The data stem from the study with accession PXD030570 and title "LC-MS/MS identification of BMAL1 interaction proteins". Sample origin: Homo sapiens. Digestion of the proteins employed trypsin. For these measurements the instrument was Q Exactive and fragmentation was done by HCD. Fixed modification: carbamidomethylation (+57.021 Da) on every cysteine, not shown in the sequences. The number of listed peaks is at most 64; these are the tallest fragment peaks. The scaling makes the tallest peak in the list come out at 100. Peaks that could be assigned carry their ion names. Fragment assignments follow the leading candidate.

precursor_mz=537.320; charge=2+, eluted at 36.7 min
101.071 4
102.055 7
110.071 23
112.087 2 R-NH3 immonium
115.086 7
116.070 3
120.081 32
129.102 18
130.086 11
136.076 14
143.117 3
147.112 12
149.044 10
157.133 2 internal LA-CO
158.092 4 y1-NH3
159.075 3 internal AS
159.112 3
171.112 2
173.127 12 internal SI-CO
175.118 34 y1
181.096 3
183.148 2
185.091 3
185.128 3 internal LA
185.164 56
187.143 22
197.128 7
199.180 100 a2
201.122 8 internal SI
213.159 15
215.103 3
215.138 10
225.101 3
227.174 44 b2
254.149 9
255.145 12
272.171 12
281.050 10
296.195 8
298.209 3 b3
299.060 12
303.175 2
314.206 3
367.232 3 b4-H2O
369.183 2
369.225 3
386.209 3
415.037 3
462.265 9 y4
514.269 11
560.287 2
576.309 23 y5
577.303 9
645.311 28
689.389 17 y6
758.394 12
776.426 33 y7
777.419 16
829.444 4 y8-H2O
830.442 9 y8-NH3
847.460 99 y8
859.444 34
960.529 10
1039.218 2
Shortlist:
1) LLASINSTVR (99%)
Molecular formula: C46H84N14O15
Bonds covered: 6 of 9
Taxon: Homo sapiens
Likely interfering peptide: VITIMQNPR/2 at m/z 536.30, with b2 213.16, y2 272.17, b3 314.21, y4 514.27, y5 645.31, y6 758.39, y7 859.44